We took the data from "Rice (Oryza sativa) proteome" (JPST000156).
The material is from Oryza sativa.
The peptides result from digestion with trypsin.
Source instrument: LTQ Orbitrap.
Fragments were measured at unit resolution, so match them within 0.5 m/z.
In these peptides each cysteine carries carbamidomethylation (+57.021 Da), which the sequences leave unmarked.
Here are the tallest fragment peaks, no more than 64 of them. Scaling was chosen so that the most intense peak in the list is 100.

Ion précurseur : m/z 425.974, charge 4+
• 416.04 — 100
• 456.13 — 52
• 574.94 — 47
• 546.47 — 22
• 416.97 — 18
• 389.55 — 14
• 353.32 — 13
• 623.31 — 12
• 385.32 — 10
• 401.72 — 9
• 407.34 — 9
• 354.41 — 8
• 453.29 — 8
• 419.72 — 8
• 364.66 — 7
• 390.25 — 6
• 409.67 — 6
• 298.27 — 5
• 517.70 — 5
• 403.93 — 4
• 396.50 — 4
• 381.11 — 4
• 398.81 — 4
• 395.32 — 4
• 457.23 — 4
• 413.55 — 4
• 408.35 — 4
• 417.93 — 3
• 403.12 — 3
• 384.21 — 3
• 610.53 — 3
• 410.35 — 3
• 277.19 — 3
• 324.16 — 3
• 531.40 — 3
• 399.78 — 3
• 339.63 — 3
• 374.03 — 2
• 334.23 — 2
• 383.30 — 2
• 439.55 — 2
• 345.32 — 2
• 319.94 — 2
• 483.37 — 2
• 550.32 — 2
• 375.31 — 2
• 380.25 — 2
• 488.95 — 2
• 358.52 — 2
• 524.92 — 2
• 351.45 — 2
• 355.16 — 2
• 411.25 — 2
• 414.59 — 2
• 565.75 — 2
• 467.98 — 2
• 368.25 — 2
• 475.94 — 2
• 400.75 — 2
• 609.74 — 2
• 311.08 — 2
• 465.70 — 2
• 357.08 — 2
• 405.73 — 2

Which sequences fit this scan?
RVEAPGGESQHHLQR
Assignment confidence: 0.99

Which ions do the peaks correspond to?
y3 416.04 | b4 456.13 | y10^2 or b11^2 574.94 | y9^2 546.47 | y3 13C 416.97 | b8-H2O^2 389.55 | y11^2 623.31 | b3 385.32 | y7^2 453.29 | b4 13C 457.23